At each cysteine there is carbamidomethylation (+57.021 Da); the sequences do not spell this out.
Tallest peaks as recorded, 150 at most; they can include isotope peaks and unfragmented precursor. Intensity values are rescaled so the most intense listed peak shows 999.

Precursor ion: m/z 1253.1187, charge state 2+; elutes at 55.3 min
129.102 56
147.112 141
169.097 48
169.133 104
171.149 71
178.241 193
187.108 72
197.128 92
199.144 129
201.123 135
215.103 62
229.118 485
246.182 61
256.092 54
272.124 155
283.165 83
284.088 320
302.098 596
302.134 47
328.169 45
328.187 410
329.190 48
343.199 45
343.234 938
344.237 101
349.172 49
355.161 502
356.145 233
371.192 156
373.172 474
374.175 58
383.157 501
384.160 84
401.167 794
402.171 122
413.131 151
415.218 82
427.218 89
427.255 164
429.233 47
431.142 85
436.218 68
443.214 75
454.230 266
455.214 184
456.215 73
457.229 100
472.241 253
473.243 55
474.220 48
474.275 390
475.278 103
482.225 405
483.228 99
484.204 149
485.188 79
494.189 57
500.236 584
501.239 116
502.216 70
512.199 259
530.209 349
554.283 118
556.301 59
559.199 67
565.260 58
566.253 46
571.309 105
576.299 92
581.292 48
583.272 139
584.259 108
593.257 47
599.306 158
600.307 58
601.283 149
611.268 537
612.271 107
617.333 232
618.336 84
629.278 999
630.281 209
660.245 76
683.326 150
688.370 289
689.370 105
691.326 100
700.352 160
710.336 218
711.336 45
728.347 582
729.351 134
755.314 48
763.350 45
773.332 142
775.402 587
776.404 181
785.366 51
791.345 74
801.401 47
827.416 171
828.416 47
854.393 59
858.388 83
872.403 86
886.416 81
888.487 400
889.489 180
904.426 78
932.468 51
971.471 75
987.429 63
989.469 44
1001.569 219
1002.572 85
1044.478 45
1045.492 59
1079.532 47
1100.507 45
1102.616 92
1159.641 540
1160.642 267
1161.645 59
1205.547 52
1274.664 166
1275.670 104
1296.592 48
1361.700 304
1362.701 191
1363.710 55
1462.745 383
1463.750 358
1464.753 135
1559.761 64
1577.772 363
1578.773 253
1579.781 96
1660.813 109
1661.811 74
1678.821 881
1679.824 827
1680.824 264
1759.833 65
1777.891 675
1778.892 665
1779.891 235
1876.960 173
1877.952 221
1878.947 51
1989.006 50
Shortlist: {"EGDVVEVVTDTSDGTILSAE(+14.02)MPVK": "probable, 90%"}
Mods: methylation on E20
Formula: C106H177N25O42S
Calculated monoisotopic mass: 2504.2204 Da
Mass error: +1.0 ppm
Share of listed intensity explained: 78%
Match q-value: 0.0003
Protein: Elongation factor P (efp, A0A2A6EID5)
Taxon: Prevotella intermedia
Annotation:
| m/z | ion |
|---|---|
| 629.278 | b6 |
| 343.234 | y3 |
| 1678.821 | y16 |
| 1679.824 | y16+i |
| 401.167 | b4 |
| 1777.891 | y17 |
| 1778.892 | y17+i |
| 302.098 | b3 |
| 775.402 | y7 |
| 500.236 | b5 |
| 728.347 | b7 |
| 1159.641 | y11 |
| 611.268 | b6-H2O |
| 383.157 | b4-H2O |
| 229.118 | internal VE |
| 373.172 | a4 |
| 328.187 | internal VVE |
| 482.225 | b5-H2O |
| 888.487 | y8 |
| 474.275 | y4 |
| 1462.745 | y14 |
| 1577.772 | y15 |
| 1463.750 | y14+i |
| 284.088 | b3-H2O |
| 1361.700 | y13 |
| 688.370 | y6 |
| 1160.642 | y11+i |
| 1680.824 | y16+2i |
| 472.241 | a5 |
| 1578.773 | y15+i |
| 1779.891 | y17+2i |
| 617.333 | y5 |
| 1877.952 | y18+i |
| 1001.569 | y9 |
| 710.336 | b7-H2O |
| 630.281 | b6+i |
| 1362.701 | y13+i |
| 776.404 | y7+i |
| 889.489 | y8+i |
| 1876.960 | y18 |
| 827.416 | b8 |
| 1274.664 | y12 |
| 427.255 | internal VVEV |
| 700.352 | a7 |
| 371.192 | internal GDVV |
| 272.124 | internal GDV |
| 601.283 | a6 |
| 147.112 | y1 |
| 1464.753 | y14+2i |
| 201.123 | internal VT |
| 729.351 | b7+i |
| 199.144 | internal VV |
| 402.171 | b4+i |
| 501.239 | b5+i |
| 1660.813 | y16-H2O |
| 612.271 | b6-H2O+i |
| 689.370 | y6+i |
| 1275.670 | y12+i |
| 169.133 | internal PV-CO |
| 475.278 | y4+i |
| 344.237 | y3+i |
| 483.228 | b5-H2O+i |
| 1579.781 | y15+2i |
| 197.128 | internal PV |
| 1102.616 | y10 |
| 1002.572 | y9+i |
| 384.160 | b4-H2O+i |
| 618.336 | y5+i |
| 415.218 | internal VVTD |
| 443.214 | internal DVVE |
| 1661.811 | y16-H2O+i |
| 187.108 | internal DV-CO |
| 171.149 | internal VV-CO |
| 1559.761 | y15-H2O |
| 215.103 | internal DV |
| 246.182 | y2 |
| 1161.645 | y11+2i |
| 374.175 | a4+i |
| 129.102 | y1-H2O |
| 473.243 | a5+i |
| 1363.710 | y13+2i |
| 1878.947 | y18+2i |
| 329.190 | internal VVE+i |
| 828.416 | b8+i |
| 429.233 | internal EVVT |
| 302.134 | internal SAE(+14.02) |
| 328.169 | internal MPV |
| 711.336 | b7-H2O+i |

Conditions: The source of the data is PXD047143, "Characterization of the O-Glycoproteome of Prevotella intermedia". The sample material stems from Prevotella intermedia ATCC 25611 = DSM 20706. Recorded for this sample: strain: ATCC 25611. Peptides were produced with trypsin as the protease. MS2 spectra: HCD, acquired on Orbitrap Fusion Lumos.